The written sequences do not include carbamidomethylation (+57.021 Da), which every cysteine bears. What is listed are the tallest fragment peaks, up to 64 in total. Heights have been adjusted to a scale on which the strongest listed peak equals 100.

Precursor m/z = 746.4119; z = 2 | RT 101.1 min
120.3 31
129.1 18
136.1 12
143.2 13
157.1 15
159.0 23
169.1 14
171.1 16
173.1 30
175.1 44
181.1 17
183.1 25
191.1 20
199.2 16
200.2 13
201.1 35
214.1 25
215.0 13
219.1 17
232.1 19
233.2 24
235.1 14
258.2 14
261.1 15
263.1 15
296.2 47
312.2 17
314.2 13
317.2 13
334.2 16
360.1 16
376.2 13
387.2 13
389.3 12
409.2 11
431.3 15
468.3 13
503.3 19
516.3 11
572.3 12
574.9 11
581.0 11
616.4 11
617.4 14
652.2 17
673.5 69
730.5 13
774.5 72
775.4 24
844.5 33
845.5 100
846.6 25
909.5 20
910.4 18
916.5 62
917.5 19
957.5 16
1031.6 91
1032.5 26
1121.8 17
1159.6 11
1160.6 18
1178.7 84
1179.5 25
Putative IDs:
1. LSIFDAATGLNLTR	0.99
Error: -0.0 ppm
Backbone bonds with an ion: 11 of 13
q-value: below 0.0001
Source protein: Trehalose import ATP-binding protein SugC (sugC, I7FJ82)
Assigned peaks: y8 (845.5), y10 (1031.6), y11 (1178.7), y7 (774.5), y6 (673.5), y9 (916.5), b3-H2O (296.2), y1 (175.1), b2 (201.1), immonium F (120.3), a2 (173.1), y10 M+1 (1032.5), y11 M+1 (1179.5), y8 M+1 (846.6), b2-H2O (183.1), y7 M+1 (775.4), y4 (503.3), y9 M+1 (917.5), y11-H2O (1160.6), y1-H2O (157.1), y2-H2O (258.2), b3 (314.2), y3 (389.3), y10^2 (516.3), y5 (616.4)

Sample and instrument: Taxonomy: Mycolicibacterium smegmatis. Conditions of this sample: material: whole cells; medium: Middlebrook 7H9; time: mid-exponential phase (OD600 0.8); genotype: nagA deletion mutant. Proteolysis: trypsin. Measured on Orbitrap Fusion. Fragment m/z values are accurate only to about 0.5.